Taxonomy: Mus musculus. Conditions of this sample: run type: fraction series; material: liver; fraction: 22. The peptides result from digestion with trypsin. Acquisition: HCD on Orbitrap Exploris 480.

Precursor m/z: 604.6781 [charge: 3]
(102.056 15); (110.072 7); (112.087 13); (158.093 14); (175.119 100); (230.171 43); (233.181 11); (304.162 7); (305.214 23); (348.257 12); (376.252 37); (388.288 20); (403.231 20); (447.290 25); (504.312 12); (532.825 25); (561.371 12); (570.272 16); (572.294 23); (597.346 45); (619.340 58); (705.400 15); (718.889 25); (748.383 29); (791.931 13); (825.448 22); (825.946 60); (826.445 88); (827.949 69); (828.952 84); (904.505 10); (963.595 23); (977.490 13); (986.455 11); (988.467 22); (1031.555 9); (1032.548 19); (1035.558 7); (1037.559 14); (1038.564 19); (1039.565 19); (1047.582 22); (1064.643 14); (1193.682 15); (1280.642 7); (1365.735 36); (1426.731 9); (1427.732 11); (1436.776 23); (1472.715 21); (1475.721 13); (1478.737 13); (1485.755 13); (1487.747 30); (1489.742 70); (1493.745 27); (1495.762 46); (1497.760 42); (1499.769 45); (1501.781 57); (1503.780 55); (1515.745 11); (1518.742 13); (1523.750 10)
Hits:
1. [+304.2071]-AAGDETGAK[+304.2071]VER, 99%
Modifications: a TMTpro tag on the N-terminus and a TMTpro tag on K9; Monoisotopic mass: 1811.0034 Da; Error: +5.0 ppm; Bond coverage: 10 of 11
Identified fragments: {"y1+": 175.119, "b4+": 619.340, "y8++": 597.346, "b1+": 376.252, "y10+": 1365.735, "b5+": 748.383, "b2+": 447.290, "y7++": 532.825, "y11++": 718.889, "y6+": 963.595, "y11+": 1436.776, "intact tag": 305.214, "y3+": 403.231, "y8+": 1193.682, "b9++": 705.400, "imm. E": 102.056, "y7+": 1064.643, "y1-NH3+": 158.093, "b8+": 977.490, "imm. R-NH3": 112.087, "internal GAK[+304.2071]": 561.371, "a1+": 348.257, "b3+": 504.312, "y2+": 304.162}